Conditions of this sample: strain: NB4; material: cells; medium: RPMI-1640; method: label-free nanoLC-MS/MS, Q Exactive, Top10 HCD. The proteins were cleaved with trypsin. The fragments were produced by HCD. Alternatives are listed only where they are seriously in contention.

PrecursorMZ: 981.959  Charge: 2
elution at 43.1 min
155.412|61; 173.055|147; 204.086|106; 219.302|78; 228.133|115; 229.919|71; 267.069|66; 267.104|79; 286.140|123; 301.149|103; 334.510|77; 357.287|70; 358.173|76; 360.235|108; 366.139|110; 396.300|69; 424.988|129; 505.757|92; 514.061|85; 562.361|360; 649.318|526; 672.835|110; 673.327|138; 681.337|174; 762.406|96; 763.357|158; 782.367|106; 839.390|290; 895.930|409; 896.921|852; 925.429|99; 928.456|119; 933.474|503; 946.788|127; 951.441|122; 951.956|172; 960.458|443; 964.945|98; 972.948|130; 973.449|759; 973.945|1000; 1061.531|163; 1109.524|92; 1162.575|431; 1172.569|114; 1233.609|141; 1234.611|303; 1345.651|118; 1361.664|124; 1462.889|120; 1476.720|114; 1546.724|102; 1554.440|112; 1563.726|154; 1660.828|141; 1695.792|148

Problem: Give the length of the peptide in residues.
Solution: It has 18 residues.

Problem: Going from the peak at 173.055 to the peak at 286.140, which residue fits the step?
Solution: The match is leucine or isoleucine (L/I): gap 113.085, residue mass 113.084.

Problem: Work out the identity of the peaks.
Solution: 973.945 is p-NH3++ iso1 | 973.449 is p-NH3++ | 649.318 is y6 | 933.474 is y9 | 1162.575 is y11 | 895.930 is y17++ | 839.390 is y16++ | 681.337 is y13++ | 1061.531 is y10 | 1563.726 is y15 | 173.055 is b1 | 1233.609 is y12 | 972.948 is p-H2O++ | 1361.664 is y13 | 286.140 is b2 | 228.133 is internal IN | 1476.720 is y14 | 672.835 is y13-NH3++ | 360.235 is y3 | 782.367 is y15++ | 301.149 is internal QAT | 1546.724 is y15-NH3 | 762.406 is y7 | 358.173 is internal ATQG

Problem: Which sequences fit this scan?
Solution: (carb)-EINSDQATQGNISSDRGK (0.99)

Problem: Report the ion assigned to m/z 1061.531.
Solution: Assignment for m/z 1061.531: y10, i.e. the last 10 residues (QGNISSDRGK), charge 1+.

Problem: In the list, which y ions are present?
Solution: y3, y6, y7, y9, y10, y11, y12, y13, y14, y15, y16 and y17.

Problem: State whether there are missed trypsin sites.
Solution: Missed cleavages: 1; C-terminal to R16.